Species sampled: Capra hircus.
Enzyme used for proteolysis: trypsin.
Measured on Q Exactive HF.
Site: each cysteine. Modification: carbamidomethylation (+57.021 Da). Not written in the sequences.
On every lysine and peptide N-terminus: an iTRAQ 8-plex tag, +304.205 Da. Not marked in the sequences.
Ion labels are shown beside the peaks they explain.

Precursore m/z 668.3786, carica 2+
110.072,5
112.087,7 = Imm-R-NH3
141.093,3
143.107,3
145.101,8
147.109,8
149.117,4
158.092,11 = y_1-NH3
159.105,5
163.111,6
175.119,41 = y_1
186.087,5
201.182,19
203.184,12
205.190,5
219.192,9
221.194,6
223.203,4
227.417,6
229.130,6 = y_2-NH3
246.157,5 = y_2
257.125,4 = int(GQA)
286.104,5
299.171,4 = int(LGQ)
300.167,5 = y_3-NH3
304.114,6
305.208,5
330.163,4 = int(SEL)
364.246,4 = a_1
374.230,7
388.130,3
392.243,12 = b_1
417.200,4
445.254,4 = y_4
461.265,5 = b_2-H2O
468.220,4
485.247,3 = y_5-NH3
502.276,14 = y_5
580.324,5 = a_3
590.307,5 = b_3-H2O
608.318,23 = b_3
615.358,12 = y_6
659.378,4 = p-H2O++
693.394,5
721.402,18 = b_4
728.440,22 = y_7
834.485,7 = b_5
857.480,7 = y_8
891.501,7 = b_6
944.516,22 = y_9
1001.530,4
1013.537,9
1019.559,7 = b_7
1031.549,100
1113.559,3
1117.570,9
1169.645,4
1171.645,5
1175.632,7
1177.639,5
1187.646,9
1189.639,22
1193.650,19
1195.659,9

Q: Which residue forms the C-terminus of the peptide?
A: The residue is arginine (R).

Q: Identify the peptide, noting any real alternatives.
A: {"SSELLGQAAR": 0.99}

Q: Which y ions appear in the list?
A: y1, y2, y4, y5, y6, y7, y8 and y9.

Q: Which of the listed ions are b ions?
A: b1, b3, b4, b5, b6 and b7.

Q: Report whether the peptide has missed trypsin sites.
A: Missed sites: 0.